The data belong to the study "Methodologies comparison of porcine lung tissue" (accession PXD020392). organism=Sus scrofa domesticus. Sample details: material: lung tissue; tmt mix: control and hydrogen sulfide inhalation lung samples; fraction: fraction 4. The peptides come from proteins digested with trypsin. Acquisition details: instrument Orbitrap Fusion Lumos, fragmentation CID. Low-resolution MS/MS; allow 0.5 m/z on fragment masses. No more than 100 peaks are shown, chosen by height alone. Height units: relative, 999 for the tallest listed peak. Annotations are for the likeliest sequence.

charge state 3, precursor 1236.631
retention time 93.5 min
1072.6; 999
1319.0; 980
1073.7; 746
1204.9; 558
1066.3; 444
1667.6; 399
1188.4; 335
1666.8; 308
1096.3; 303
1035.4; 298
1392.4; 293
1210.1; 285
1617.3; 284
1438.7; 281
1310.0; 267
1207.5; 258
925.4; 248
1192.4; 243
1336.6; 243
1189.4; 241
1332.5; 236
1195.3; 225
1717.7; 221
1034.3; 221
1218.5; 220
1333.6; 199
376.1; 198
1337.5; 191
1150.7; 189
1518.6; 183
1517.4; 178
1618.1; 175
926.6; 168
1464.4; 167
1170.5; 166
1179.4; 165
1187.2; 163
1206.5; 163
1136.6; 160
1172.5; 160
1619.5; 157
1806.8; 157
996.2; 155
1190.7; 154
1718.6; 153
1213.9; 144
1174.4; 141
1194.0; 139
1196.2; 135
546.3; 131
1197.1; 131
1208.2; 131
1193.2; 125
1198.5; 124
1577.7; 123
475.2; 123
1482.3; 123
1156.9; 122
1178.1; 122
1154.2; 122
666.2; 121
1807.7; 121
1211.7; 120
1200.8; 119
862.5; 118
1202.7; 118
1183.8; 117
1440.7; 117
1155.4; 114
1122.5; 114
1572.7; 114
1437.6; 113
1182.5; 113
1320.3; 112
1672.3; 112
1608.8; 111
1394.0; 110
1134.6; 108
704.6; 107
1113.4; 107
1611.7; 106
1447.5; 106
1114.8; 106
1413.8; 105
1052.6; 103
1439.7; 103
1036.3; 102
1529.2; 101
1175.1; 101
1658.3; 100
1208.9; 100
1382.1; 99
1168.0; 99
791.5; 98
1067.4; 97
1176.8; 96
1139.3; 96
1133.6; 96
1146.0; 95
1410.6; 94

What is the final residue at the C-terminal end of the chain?
Lysine [K].

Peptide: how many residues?
Peptide length = 30 residues.

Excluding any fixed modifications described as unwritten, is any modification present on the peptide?
Modified: yes (a TMT 6/10/11-plex tag on the N-terminus and a TMT 6/10/11-plex tag on K30).

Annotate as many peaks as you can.
y_1 +K[+229.1629] 376.1
y_2 +V 475.2
y_3 +A 546.3
y_6 +SSA 791.5
y_8 +DE 1035.4
y_10 +GD 1207.5
y_11 +E 1336.6
y_13 +LQ 1577.7
y_17^2+ 996.2
y_18^2+ +L 1052.6
y_19^2+ +S 1096.3
y_21^2+ +GQ 1188.4
y_23^2+ +PY 1319.0
y_24^2+ +F 1392.4
y_28^2+ 1619.5
b_6 925.4
b_7 +F 1072.6
b_9 +PY 1332.5
b_17^2+ 1066.3
b_18^2+ +L 1122.5
b_28^2+ 1617.3
b_29^2+ +V 1666.8
y_12-17 1447.5
b_4-17 666.2
b_27-18^2+ 1572.7
y_8 isotope 1036.3
b_7 isotope 1073.7
b_9 isotope 1333.6
y_11 isotope 1337.5

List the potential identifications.
[+229.1629]-LQPDELFPYGQSLGDQLLQEGDDESSAAVK[+229.1629]
P(correct): 0.99

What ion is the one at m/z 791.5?
m/z 791.5: y_6, the last 6 residues (SSAAVK), charge 1+.

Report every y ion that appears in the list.
y1, y2, y3, y6, y8, y10, y11, y13, y17, y18, y19, y21, y23, y24 and y28.

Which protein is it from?
Nidogen-2 (NID2, A0A8D1KR58), residues 29 to 58 (shared; other genes: 2).

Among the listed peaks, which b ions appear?
b6, b7, b9, b17, b18, b28 and b29.